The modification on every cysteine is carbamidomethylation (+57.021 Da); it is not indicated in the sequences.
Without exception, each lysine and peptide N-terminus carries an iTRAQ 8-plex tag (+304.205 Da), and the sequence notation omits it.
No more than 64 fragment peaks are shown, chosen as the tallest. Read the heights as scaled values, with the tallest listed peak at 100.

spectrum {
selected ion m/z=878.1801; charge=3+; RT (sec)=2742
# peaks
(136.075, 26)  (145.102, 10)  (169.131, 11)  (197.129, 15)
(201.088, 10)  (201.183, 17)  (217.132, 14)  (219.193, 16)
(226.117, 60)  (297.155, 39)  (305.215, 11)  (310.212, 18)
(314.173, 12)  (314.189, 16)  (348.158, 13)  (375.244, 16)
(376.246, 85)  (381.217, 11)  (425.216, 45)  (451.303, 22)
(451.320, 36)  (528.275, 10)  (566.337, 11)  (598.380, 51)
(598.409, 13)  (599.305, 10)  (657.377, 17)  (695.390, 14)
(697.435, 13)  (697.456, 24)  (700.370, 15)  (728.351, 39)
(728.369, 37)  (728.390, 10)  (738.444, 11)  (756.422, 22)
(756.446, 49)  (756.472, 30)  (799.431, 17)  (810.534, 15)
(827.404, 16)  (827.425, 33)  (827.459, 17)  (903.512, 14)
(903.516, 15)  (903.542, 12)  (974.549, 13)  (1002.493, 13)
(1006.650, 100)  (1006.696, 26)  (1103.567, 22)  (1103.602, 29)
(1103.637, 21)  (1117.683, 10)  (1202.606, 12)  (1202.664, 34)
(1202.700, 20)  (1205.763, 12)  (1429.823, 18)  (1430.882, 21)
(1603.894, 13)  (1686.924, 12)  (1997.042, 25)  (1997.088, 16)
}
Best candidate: APPSVFAEVPQAQPVLVFK - 99%
Formula: C111[13C]14H198N28[15N]2O31
Calculated mass: 2631.5250 Da
Precursor mass error: -2.5 ppm
Bond coverage: 13 of 18
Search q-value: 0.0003
Source protein: Aspartate aminotransferase (GOT1, A0ABI7YEG4)
Organism: Felis catus
Peak assignments: 297.16 = int(PQA), 310.21 = int(PVL), 376.25 = b1, 451.32 = y1, 528.28 = int(PPSVF), 598.38 = y2, 657.38 = b4, 697.46 = y3, 738.44 = b5-H2O, 756.45 = b5, 810.53 = y4, 903.52 = b6, 974.55 = b7, 1006.65 = y6, 1103.60 = b8, 1117.68 = y7-NH3, 1202.66 = b9, 1205.76 = y8, 1430.88 = y10

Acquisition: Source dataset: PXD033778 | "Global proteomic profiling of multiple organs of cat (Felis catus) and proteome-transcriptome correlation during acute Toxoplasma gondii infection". The sample was taken from Felis catus. Recorded for this sample: time: 7 days post-infection. The enzyme used for digestion was trypsin. Data acquired on TripleTOF 5600.